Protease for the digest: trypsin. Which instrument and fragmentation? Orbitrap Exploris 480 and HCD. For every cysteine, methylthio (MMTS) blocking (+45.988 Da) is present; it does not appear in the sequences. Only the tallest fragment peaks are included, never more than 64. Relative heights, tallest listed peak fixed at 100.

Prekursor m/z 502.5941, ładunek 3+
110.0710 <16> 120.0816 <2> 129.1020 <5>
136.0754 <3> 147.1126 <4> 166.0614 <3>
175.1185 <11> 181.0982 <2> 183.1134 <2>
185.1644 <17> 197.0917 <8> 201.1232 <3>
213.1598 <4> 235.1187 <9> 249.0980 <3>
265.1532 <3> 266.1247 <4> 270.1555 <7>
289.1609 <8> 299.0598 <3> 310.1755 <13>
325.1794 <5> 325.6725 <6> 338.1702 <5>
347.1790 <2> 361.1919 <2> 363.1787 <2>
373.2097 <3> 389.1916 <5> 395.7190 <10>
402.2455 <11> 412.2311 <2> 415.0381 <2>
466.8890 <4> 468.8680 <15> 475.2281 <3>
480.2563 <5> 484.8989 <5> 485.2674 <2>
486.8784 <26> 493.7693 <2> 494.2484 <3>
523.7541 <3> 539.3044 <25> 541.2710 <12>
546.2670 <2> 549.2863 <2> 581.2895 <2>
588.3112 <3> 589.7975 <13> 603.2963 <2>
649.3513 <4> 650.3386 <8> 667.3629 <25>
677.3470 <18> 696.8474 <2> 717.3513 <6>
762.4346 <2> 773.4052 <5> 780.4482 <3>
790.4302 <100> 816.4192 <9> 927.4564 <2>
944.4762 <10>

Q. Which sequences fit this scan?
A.
1. LVDPHQVEINGER, probability 0.99

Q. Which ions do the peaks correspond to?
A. a2 at 185.16; imm. H at 110.07; y10^2 at 589.80; b3-H2O at 310.18; y9^2 at 541.27; y1 at 175.12; y8 at 944.48; y7 at 816.42; y6 at 717.35; b2 at 213.16; y5 at 588.31; y4 at 475.23; y3^2 at 181.10; y10-NH3^2 at 581.29; int. PHQ at 363.18; y12^2 at 696.85; y8-NH3 at 927.46